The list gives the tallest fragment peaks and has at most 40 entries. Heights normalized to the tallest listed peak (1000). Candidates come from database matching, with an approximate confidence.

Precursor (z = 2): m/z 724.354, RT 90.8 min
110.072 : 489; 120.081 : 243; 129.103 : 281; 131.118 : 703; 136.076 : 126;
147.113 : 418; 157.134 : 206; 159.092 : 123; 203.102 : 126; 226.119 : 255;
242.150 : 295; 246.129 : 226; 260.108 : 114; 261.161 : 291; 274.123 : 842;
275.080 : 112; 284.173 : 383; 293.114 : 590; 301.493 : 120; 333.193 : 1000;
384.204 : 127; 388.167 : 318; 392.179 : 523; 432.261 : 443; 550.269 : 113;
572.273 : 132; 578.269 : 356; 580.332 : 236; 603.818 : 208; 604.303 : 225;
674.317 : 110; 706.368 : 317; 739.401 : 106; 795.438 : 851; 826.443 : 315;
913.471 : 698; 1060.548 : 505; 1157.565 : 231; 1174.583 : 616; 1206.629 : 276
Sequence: LC(cam)NFSSLNDLHK (confident, 99%)
Mods: carbamidomethylation on C2 | Formula: C62H98N18O20S | Monoisotopic mass: 1446.6925 Da | Protein: Acyl-coenzyme A diphosphatase NUDT19 (NUDT19, Q5ZL13) | Location: 263-274 | Organism: Gallus gallus | Neutral mass: 1446.693 Da | Order not shown by the fragments: L1-C2, L7-L10
Fragment assignments:
110.072 : 489 "imm. H"; 120.081 : 243 "imm. F"; 129.103 : 281 "y1-H2O"; 131.118 : 703 "?"; 136.076 : 126 "?";
147.113 : 418 "y1"; 157.134 : 206 "?"; 159.092 : 123 "?"; 203.102 : 126 "?"; 226.119 : 255 "?";
242.150 : 295 "?"; 246.129 : 226 "a2"; 260.108 : 114 "?"; 261.161 : 291 "?"; 274.123 : 842 "b2";
275.080 : 112 "?"; 284.173 : 383 "y2"; 293.114 : 590 "?"; 301.493 : 120 "?"; 333.193 : 1000 "?";
384.204 : 127 "?"; 388.167 : 318 "b3"; 392.179 : 523 "?"; 432.261 : 443 "?"; 550.269 : 113 "?";
572.273 : 132 "?"; 578.269 : 356 "?"; 580.332 : 236 "?"; 603.818 : 208 "?"; 604.303 : 225 "?";
674.317 : 110 "?"; 706.368 : 317 "?"; 739.401 : 106 "y6"; 795.438 : 851 "?"; 826.443 : 315 "y7";
913.471 : 698 "y8"; 1060.548 : 505 "y9"; 1157.565 : 231 "y10-NH3"; 1174.583 : 616 "y10"; 1206.629 : 276 "?"

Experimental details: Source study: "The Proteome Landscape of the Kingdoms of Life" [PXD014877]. Proteins were proteolysed with trypsin. These are HCD spectra acquired on Q Exactive.